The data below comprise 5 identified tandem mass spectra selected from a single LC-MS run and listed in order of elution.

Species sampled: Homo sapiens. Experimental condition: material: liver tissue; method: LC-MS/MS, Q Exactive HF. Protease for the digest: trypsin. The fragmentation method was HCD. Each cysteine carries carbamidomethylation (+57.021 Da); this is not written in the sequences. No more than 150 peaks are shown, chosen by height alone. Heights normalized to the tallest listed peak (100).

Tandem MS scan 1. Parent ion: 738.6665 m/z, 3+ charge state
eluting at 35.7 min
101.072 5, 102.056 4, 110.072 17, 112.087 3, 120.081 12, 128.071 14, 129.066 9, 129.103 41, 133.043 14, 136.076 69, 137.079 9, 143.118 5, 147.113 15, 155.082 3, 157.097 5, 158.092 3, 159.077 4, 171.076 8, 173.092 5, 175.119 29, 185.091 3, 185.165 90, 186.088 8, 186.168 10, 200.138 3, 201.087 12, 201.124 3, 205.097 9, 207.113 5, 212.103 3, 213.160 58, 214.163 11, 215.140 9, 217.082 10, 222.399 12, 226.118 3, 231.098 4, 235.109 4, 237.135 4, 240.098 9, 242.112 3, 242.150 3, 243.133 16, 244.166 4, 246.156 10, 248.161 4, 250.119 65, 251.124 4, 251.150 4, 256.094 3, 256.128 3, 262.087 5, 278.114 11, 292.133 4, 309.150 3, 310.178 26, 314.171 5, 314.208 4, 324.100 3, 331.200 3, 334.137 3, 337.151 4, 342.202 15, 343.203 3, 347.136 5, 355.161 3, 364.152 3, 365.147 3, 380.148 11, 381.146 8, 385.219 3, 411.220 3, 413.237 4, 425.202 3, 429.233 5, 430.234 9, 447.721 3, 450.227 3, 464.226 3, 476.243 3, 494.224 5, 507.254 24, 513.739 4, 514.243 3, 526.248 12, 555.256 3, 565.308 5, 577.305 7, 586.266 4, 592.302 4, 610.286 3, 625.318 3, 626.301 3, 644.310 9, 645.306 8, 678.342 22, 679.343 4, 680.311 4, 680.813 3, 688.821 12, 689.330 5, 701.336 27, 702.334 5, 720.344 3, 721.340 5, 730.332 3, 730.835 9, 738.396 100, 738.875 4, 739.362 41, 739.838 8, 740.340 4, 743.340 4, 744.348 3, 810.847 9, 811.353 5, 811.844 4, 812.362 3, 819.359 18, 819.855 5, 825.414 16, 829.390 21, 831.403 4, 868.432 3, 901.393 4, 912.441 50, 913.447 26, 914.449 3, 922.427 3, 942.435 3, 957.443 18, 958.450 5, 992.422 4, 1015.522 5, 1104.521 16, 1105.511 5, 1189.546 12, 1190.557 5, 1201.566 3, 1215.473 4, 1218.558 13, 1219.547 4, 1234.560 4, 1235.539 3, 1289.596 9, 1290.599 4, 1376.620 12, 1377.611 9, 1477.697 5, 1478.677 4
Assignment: VIEAYCTSANFQQGHGSSTR isolated at M+1, probable
Protein match: Rho guanine nucleotide exchange factor 6 (ARHGEF6, Q15052)
Protein's organism: Homo sapiens
Annotation:
101.072,Q immonium
102.056,E immonium
110.072,H immonium
112.087,R-NH3 immonium
120.081,F immonium
133.043,C(cam) immonium
136.076,Y immonium
137.079,Y immonium 13C
158.092,y1-NH3
159.077,internal SA
173.092,internal EA-CO
175.119,y1
185.165,a2
186.088,internal AN
186.168,a2 13C
201.087,internal EA
207.113,internal AY-CO
213.160,b2
214.163,b2 13C
215.140,internal IE-CO
235.109,internal AY
243.133,internal IE
262.087,internal CT
314.171,internal IEA
314.208,a3
324.100,internal YC
342.202,b3
343.203,b3 13C
364.152,internal EAY
413.237,b4
450.227,y4
507.254,y5
626.301,y6-H2O
644.310,y6
680.311,y13-NH3(2+)
680.813,y13-NH3(2+) 13C
688.821,y13(2+)
701.336,y7
702.334,y7 13C
730.332,y14-H2O(2+)
730.835,y14-NH3(2+)
810.847,y15-NH3(2+)
811.353,y15-NH3(2+) 13C
819.359,y15(2+)
819.855,y15(2+) 13C
829.390,y8
957.443,y9
958.450,y9 13C
992.422,y18-NH3(2+)
1104.521,y10
1218.558,y11
1289.596,y12
1290.599,y12 13C
1376.620,y13
1477.697,y14

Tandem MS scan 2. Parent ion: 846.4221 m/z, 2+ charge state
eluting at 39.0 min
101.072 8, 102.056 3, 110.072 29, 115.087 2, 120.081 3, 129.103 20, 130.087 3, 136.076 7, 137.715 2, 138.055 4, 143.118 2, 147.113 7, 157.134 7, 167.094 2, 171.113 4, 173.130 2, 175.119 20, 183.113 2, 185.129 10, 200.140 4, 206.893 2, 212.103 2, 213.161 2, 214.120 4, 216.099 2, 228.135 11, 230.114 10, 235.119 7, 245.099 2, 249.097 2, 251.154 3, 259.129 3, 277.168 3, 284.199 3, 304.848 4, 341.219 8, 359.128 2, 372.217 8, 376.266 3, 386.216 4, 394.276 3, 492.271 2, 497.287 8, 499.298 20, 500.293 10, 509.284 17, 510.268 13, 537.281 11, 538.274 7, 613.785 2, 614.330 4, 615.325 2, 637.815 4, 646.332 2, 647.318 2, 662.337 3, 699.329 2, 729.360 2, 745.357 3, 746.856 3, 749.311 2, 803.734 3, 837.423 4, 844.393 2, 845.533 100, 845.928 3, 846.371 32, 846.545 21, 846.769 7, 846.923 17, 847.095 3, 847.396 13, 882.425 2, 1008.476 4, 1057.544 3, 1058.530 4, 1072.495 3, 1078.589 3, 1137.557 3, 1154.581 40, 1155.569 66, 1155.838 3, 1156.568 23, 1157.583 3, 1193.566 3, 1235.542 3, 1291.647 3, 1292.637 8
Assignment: ALSQHPTLN[+0.9840]DDLPNR, probable; alternatively ALSQ[+0.9840]HPTLNDDLPNR, unlikely
Protein match: Flavin-containing monooxygenase 5 (FMO5, P49326)
Protein's organism: Homo sapiens
Annotation for the leading candidate:
101.072,Q immonium
110.072,H immonium
157.134,a2
175.119,y1
185.129,b2
212.103,internal PN
216.099,internal SQ
235.119,internal HP
386.216,y3
499.298,y4
509.284,a5
537.281,b5
614.330,y5
637.815,y11-H2O(2+)
729.360,y6
745.357,y13-H2O(2+)
837.423,prec-H2O(2+)
844.393,y7
1058.530,y9
1137.557,y10-H2O
1155.569,y10
1156.568,y10 13C
1193.566,b11
1292.637,y11

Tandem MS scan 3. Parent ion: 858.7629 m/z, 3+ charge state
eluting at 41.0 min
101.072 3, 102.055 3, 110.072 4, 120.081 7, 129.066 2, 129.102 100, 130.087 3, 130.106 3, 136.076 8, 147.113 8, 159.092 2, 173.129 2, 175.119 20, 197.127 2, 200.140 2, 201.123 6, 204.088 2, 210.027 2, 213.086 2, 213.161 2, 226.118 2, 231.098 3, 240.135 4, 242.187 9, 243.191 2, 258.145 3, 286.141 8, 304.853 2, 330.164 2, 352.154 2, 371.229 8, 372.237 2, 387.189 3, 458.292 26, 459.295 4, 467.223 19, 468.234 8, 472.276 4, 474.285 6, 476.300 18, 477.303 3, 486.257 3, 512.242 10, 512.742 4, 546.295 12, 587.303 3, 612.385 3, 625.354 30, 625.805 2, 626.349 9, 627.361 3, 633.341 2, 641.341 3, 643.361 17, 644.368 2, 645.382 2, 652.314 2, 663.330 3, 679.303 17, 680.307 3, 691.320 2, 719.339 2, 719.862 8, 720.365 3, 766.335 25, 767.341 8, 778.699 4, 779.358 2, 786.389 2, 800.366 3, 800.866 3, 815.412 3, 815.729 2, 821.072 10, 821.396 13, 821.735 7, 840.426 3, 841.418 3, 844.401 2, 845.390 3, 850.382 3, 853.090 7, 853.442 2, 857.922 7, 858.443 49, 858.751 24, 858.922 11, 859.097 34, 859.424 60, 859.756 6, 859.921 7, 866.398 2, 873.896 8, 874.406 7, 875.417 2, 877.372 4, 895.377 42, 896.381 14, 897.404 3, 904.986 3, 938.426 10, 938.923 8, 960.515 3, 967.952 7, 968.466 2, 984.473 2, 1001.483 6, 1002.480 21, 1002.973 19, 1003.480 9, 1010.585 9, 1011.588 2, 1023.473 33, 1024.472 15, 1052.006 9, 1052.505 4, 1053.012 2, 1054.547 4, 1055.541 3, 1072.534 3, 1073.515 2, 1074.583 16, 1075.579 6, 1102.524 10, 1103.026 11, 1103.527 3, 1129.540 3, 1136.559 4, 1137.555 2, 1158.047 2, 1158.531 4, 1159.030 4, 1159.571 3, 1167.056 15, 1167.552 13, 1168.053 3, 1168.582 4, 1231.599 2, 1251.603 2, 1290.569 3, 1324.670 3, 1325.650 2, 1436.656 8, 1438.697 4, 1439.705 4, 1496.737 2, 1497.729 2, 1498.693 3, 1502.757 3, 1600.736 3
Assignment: IKETVKEFYGENIKESPDYER, confident
Protein match: Aldehyde dehydrogenase family 3 member A2 (ALDH3A2, P51648)
Protein's organism: Homo sapiens
Annotation:
102.055,E immonium
120.081,F immonium
136.076,Y immonium
173.129,internal TV-CO
175.119,y1
201.123,internal TV
213.086,internal PD
231.098,internal ET
240.135,internal KE-H2O
242.187,b2
243.191,b2 13C
258.145,internal KE
330.164,internal ETV
371.229,b3
467.223,y3
472.276,b4
512.242,y8(2+)
512.742,y8(2+) 13C
625.805,y10(2+)
679.303,y5
680.307,y5 13C
719.862,b12(2+)
720.365,b12(2+) 13C
766.335,y6
767.341,y6 13C
800.366,y13(2+)
800.866,y13(2+) 13C
821.072,y20(3+)
853.090,prec-NH3(3+)
873.896,y14(2+)
877.372,y7-H2O
895.377,y7
896.381,y7 13C
904.986,b15(2+)
938.426,y15(2+)
938.923,y15(2+) 13C
1002.480,y16(2+)
1023.473,y8
1024.472,y8 13C
1052.006,y17(2+)
1052.505,y17(2+) 13C
1053.012,y17(2+) 13C2
1054.547,b18(2+)
1102.524,y18(2+)
1103.026,y18(2+) 13C
1103.527,y18(2+) 13C2
1136.559,y9
1137.555,y9 13C
1158.047,y19-H2O(2+)
1158.531,y19-NH3(2+)
1159.030,y19-NH3(2+) 13C
1167.056,y19(2+)
1167.552,y19(2+) 13C
1168.053,y19(2+) 13C2
1324.670,b11
1436.656,y12
1438.697,b12
1439.705,b12 13C

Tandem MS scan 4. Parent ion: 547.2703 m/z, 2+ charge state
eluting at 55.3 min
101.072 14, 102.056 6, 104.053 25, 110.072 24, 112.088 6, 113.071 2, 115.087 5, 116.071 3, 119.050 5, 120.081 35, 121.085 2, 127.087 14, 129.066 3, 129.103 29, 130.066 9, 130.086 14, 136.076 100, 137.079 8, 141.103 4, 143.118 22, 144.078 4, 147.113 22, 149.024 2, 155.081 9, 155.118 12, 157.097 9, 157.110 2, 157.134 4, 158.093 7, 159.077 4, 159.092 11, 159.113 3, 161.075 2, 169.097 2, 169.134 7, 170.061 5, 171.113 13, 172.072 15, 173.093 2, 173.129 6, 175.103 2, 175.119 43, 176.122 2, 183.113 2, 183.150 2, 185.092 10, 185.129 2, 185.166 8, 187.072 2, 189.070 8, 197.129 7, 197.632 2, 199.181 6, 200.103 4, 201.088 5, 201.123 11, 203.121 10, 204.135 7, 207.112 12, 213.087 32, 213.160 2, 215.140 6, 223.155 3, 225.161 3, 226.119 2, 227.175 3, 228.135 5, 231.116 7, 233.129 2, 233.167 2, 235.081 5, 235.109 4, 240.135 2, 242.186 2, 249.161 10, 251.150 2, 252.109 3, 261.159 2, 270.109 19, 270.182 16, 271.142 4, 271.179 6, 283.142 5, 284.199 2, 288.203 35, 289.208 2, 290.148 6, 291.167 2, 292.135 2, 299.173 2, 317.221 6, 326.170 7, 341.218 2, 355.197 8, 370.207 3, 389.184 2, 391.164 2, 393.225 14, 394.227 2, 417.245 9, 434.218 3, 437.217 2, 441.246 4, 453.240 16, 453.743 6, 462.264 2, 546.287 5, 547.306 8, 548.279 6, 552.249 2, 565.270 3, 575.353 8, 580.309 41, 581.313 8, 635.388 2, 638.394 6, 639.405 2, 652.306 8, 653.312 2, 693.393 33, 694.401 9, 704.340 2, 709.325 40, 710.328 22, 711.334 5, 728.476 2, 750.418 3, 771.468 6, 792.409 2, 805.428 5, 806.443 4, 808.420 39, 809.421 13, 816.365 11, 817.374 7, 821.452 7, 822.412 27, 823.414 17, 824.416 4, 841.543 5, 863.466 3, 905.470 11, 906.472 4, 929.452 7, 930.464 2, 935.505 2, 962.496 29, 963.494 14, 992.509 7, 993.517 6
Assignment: MGPN[+0.9840]IYELR, confident
Protein match: Protein NipSnap homolog 1 (NIPSNAP1, Q9BPW8)
Protein's organism: Homo sapiens
Annotation:
102.056,E immonium
104.053,M immonium
112.088,R-NH3 immonium
136.076,Y immonium
137.079,Y immonium 13C
157.110,y1-H2O
158.093,y1-NH3
161.075,a2
175.119,y1
176.122,y1 13C
189.070,b2
270.109,internal GPN[+0.9840]
271.179,y2-NH3
288.203,y2
289.208,y2 13C
326.170,internal PN[+0.9840]I
417.245,y3
453.240,y7(2+)
453.743,y7(2+) 13C
580.309,y4
581.313,y4 13C
693.393,y5
694.401,y5 13C
808.420,y6
809.421,y6 13C
905.470,y7
906.472,y7 13C
962.496,y8
963.494,y8 13C
Probably mixed in: AVQAAVQYPYEVGIK, charge 3, m/z 545.96; its peaks: y1 147.113, b2 171.113, b3 299.173, y3 317.221, b4 370.207, b5 441.246

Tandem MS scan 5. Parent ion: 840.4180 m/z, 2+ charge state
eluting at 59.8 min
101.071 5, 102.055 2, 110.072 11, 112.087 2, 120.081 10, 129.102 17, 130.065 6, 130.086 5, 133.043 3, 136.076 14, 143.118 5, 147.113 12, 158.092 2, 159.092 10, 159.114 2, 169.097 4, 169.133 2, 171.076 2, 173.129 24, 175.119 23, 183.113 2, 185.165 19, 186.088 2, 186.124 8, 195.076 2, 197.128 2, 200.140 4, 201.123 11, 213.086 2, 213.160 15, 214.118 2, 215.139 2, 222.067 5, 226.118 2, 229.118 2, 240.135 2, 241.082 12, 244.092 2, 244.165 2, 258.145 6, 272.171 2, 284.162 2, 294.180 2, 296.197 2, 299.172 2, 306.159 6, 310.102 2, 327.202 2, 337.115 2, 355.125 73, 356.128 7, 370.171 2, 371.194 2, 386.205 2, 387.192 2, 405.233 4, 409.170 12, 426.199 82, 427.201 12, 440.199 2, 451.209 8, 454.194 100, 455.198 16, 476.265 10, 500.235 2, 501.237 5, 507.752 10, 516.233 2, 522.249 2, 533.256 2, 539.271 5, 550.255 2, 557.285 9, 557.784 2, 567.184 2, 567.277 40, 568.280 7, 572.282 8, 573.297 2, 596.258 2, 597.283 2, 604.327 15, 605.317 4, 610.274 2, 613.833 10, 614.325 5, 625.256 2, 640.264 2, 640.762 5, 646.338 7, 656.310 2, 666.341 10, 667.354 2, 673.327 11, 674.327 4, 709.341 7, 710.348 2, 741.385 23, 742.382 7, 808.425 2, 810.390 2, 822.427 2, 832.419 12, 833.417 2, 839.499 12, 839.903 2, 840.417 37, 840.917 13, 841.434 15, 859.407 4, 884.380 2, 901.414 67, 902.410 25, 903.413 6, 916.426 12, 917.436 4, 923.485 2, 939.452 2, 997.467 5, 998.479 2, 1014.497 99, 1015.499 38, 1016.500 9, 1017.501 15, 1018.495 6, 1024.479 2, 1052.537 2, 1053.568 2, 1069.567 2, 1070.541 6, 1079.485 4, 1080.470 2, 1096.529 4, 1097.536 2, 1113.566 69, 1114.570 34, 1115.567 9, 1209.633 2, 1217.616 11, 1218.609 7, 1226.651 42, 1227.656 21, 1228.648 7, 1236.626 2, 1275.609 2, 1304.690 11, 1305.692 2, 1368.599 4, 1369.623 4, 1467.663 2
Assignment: [-17.0265]-QENVLVICHQAVMR, confident
Annotation:
101.071,Q immonium
102.055,E immonium
110.072,H immonium
112.087,R-NH3 immonium
133.043,C(cam) immonium
158.092,y1-NH3
175.119,y1
185.165,internal VL-CO
186.124,internal NV-CO
213.086,a2
213.160,internal VL
214.118,internal NV
241.082,b2
244.092,internal EN
299.172,internal QAV
306.159,y2
327.202,internal NVL
337.115,b3-H2O
355.125,b3
356.128,b3 13C
426.199,a4
427.201,a4 13C
451.209,y7(2+)
454.194,b4
455.198,b4 13C
476.265,y4
507.752,y8(2+)
550.255,b5-NH3
557.285,y9(2+)
557.784,y9(2+) 13C
567.277,b5
568.280,b5 13C
604.327,y5
605.317,y10-NH3(2+)
613.833,y10(2+)
666.341,b6
741.385,y6
742.382,y6 13C
840.417,prec(2+)
840.917,prec(2+) 13C
884.380,y7-NH3
901.414,y7
902.410,y7 13C
903.413,y7 13C2
939.452,b8
997.467,y8-NH3
998.479,y8-NH3 13C
1014.497,y8
1015.499,y8 13C
1016.500,y8 13C2
1113.566,y9
1114.570,y9 13C
1115.567,y9 13C2
1209.633,y10-NH3
1226.651,y10
1227.656,y10 13C
1275.609,b11